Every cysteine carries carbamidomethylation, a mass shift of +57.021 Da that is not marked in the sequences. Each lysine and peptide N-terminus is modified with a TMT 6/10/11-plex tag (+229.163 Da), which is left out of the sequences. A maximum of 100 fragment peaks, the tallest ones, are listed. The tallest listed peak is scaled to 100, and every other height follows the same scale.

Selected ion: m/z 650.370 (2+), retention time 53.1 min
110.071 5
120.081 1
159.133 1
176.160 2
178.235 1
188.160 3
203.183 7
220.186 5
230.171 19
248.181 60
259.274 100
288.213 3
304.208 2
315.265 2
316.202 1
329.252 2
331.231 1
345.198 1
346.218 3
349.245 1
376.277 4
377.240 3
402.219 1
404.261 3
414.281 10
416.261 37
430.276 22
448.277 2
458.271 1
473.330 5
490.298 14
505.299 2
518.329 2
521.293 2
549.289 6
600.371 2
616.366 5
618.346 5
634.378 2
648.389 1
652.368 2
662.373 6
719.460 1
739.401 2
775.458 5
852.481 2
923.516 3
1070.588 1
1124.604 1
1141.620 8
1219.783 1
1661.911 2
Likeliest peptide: FAGFSANK
Confidence in the match: fair, 80%
Observed mass: 1298.725 Da
Labelled peaks: 230.171 is tag ion, 376.277 is y1, 923.516 is y7, 377.240 is b1, 448.277 is b2, 652.368 is b4, 739.401 is b5, 505.299 is b3, 852.481 is y6, 648.389 is y4, 349.245 is a1, 120.081 is F immonium

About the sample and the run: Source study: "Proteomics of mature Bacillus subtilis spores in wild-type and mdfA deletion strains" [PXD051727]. The biological material was derived from Bacillus subtilis PY79. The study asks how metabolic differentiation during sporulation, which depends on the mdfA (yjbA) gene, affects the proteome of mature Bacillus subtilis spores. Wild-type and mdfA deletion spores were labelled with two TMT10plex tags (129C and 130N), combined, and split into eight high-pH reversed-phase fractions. Sample details: strain: PY79; material: mature spores; extract: high pH reversed-phase peptide fraction; fraction: 8. Digested with trypsin. Acquired on Orbitrap Fusion.